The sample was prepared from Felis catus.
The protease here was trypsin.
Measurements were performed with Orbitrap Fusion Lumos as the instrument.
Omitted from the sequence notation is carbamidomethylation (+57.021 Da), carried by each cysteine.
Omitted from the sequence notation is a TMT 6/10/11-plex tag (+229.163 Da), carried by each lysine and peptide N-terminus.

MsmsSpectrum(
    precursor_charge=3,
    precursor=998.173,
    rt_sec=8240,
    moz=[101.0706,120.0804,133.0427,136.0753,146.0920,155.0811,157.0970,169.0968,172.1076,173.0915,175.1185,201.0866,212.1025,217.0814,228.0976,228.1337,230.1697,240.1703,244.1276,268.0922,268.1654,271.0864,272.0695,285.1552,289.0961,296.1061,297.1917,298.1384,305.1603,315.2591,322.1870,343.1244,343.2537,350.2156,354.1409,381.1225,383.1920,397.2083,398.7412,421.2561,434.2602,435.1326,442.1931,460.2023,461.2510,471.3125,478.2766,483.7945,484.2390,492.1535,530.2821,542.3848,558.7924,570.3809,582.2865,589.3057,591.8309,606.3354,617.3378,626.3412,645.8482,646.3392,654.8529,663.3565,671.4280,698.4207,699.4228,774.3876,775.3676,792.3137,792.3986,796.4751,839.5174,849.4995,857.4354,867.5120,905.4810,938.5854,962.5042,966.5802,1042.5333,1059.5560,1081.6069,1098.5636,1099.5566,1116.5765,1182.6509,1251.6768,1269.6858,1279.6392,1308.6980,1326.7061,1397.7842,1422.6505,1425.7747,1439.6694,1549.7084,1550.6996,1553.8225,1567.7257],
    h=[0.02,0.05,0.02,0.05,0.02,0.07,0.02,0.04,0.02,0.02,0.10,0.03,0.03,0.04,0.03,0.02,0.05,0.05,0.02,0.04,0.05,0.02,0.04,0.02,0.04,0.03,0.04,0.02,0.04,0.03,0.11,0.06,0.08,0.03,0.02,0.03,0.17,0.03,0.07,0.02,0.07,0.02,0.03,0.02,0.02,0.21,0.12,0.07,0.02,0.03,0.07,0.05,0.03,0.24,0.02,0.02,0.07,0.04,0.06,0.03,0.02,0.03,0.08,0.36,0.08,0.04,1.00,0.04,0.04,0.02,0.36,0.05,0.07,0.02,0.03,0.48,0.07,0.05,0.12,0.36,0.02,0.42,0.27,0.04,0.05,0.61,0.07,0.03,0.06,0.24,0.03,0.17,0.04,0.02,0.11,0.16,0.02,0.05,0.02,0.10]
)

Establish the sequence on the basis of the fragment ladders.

A precursor at m/z 998.173 with charge 3+ means a neutral mass of 2991.497 Da.

The y-ion series, read from the C-terminus, with a start of 19.018 (water plus a proton):
y1 175.1185: +156.1007 = R
y2 322.1870: +147.0685 = F
y3 421.2561: +99.0691 = V
y4 478.2766: +57.0205 = G
y5 606.3354: +128.0588 = Q
y6 663.3565: +57.0211 = G
y7 792.3986: +129.0421 = E
y8 905.4810: +113.0824 = L/I
y9 962.5042: +57.0232 = G
y10 1059.5560: +97.0518 = P
y11 1116.5765: +57.0205 = G
y12 1279.6392: +163.0627 = Y
y13 1439.6694: +160.0302 = C(+57.02)
y14 1567.7257: +128.0563 = Q
The gap from the last y ion to the whole peptide (MH+) is 1424.78, which corresponds to unidentified residues

From the N-terminus, the b series, with one proton (1.007) as its origin:
b1 343.2537: +342.2464 = L/I with the terminal +229.16
b2 471.3125: +128.0588 = Q
b3 570.3809: +99.0684 = V
b4 699.4228: +129.0419 = E
b5 796.4751: +97.0523 = P
b6 867.5120: +71.0369 = A
b7 966.5802: +99.0682 = V
b8 1081.6069: +115.0267 = D
b9 1182.6509: +101.0440 = T
b10 1269.6858: +87.0349 = S
b11 1326.7061: +57.0203 = G
b12 1425.7747: +99.0686 = V
b13 1553.8225: +128.0478 = Q

Assigned peptide LQVEPAVDTSGVQCYGPGIEGQGVFR, theoretical mass 2991.496 Da. Note that the steps do not separate L from I.

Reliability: 99%
Identified fragments: 175.12 is y1+, 322.19 is y2+, 421.26 is y3+, 478.28 is y4+, 606.34 is y5+, 663.36 is y6+, 792.40 is y7+, 905.48 is y8+, 962.50 is y9+, 1059.56 is y10+, 530.28 is y10++, 1116.58 is y11+, 558.79 is y11++, 1279.64 is y12+, 1439.67 is y13+, 1567.73 is y14+, 343.25 is b1+, 471.31 is b2+, 570.38 is b3+, 699.42 is b4+, 796.48 is b5+, 867.51 is b6+, 966.58 is b7+, 1081.61 is b8+, 1182.65 is b9+, 1269.69 is b10+, 1326.71 is b11+, 1425.77 is b12+, 1553.82 is b13+, 305.16 is y2-NH3+, 461.25 is y4-NH3+, 589.31 is y5-NH3+, 774.39 is y7-H2O+, 775.37 is y7-NH3+, 1042.53 is y10-NH3+, 1098.56 is y11-H2O+, 1099.56 is y11-NH3+, 1422.65 is y13-NH3+, 1549.71 is y14-H2O+, 1550.70 is y14-NH3+, 849.50 is b6-H2O+, 1251.68 is b10-H2O+, 1308.70 is b11-H2O+, 315.26 is a1+, 542.38 is a3+, 671.43 is a4+, 839.52 is a6+, 938.59 is a7+, 1397.78 is a12+, 155.08 is internal GP, 157.10 is internal GV, 169.10 is internal PA, 212.10 is internal GPG, 217.08 is internal DT, 228.13 is internal QV, 244.13 is internal SGV, 268.17 is internal PAV, 285.16 is internal GVQ, 289.10 is internal QC, 298.14 is internal EPA, 381.12 is internal CYG, 383.19 is internal PAVD, 397.21 is internal VEPA, 484.24 is internal PAVDT, 582.29 is internal PGIEGQ, 101.07 is imm(Q), 120.08 is imm(F), 133.04 is imm(C(cam)), 136.08 is imm(Y), 230.17 is intact tag